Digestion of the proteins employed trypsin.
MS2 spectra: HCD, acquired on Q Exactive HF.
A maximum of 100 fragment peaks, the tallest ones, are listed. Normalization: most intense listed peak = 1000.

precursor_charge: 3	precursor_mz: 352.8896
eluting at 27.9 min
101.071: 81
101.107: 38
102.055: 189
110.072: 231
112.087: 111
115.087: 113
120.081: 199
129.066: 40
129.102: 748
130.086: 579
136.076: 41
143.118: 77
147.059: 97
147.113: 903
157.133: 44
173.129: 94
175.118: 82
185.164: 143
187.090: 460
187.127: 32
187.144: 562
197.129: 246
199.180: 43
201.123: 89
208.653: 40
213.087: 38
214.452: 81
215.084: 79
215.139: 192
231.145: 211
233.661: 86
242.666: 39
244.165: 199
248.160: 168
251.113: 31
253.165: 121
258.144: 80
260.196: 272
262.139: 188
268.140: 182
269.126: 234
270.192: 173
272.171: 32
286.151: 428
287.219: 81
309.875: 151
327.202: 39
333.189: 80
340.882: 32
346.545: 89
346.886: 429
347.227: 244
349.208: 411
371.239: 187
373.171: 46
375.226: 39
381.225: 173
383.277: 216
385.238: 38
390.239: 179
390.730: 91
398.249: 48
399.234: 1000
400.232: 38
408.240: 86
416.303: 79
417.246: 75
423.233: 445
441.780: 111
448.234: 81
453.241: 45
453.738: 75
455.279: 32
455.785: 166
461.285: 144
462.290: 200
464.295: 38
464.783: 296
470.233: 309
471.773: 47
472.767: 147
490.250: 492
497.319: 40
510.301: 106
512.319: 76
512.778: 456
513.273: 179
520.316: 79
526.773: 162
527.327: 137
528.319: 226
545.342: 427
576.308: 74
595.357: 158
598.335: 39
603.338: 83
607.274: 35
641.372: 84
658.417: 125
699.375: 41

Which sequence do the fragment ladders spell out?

Converting the precursor at m/z 352.8896 (3+) to neutral mass gives 1055.647 Da.

Here is the y series, read from the C-terminus and starting from water plus a proton (19.018):
y1 147.113: +128.095 = K
y2 260.196: +113.083 = L/I
y3 416.303: +156.107 = R
y4 545.342: +129.039 = E
y5 658.417: +113.075 = L/I
Subtracting the last y ion from MH+: 398.24 = an open gap

The b ions, taken from the N-terminus, build up from a proton (1.007):
b2 286.151: +285.144 = maybe E + R, or V + W; order not shown
b3 399.234: +113.083 = L/I
b4 512.319: +113.085 = L/I
b5 641.372: +129.053 = E
Difference between MH+ less water and the last b ion: 397.27 = an open gap

Reading, N- to C-terminus: [285.144 Da]LLERLK (unresolved stretches are given as masses). I and L are not distinguished.

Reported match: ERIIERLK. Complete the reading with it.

ER accounts for the 285.144 gap (calc. 285.144).
Total: 1055.645 Da calculated, 1055.647 Da from the precursor.

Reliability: very high
Annotated peaks:
y(1)	147.113
y(2)	260.196
y(3)	416.303
y(3)++	208.653
y(4)	545.342
y(5)	658.417
y(7)+++	309.875
b(2)	286.151
b(3)	399.234
b(4)	512.319
b(5)	641.372
b(7)++	455.785
y(1)-H2O	129.102
y(1)-NH3	130.086
y(4)-H2O	527.327
y(4)-NH3	528.319
b(2)-H2O	268.140
b(2)-NH3	269.126
b(3)-H2O	381.225
a(1)	102.055
a(3)	371.239
parent-H2O+++	346.886
immonium K	101.107
immonium R-NH3	112.087
Probably co-isolated: LRLPDASRK/3 at m/z 352.55, with b(2) 270.192, b(3) 383.277, y(4) 461.285, y(5) 576.308, b(5) 595.357